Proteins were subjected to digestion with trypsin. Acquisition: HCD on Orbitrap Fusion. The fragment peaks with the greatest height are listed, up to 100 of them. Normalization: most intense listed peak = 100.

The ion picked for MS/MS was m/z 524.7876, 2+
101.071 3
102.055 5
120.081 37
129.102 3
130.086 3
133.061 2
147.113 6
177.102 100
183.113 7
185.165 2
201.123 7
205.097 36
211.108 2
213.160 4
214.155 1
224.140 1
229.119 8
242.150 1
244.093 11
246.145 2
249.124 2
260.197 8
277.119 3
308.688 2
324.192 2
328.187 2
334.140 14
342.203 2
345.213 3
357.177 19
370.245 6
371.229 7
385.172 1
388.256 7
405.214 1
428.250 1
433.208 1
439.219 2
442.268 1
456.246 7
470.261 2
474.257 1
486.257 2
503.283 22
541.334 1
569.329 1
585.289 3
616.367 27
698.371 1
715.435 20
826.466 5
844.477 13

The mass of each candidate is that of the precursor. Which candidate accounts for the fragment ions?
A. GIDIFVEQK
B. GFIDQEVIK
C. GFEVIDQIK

Selected: C, GFEVIDQIK. Matched b and y ions: 2 for A, 7 for B and 11 for C.

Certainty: 0.99
Explained peaks: {"101.071": "imm Q", "102.055": "imm E", "120.081": "imm F", "129.102": "y1-H2O", "130.086": "y1-NH3", "147.113": "y1", "177.102": "a2", "185.165": "int. VI-CO", "201.123": "int. EV-CO", "205.097": "b2", "211.108": "int. EV-H2O", "213.160": "int. VI", "214.155": "int. QI-CO", "229.119": "int. EV", "242.150": "int. QI", "244.093": "int. DQ", "249.124": "int. FE-CO", "260.197": "y2", "277.119": "int. FE", "308.688": "y5++", "324.192": "int. EVI-H2O", "328.187": "int. VID", "334.140": "b3", "342.203": "int. EVI", "357.177": "int. IDQ", "370.245": "y3-H2O", "371.229": "y3-NH3", "388.256": "y3", "405.214": "a4", "433.208": "b4", "456.246": "int. VIDQ", "470.261": "int. IDQI", "486.257": "y4-NH3", "503.283": "y4", "616.367": "y5", "715.435": "y6", "826.466": "y7-H2O", "844.477": "y7"}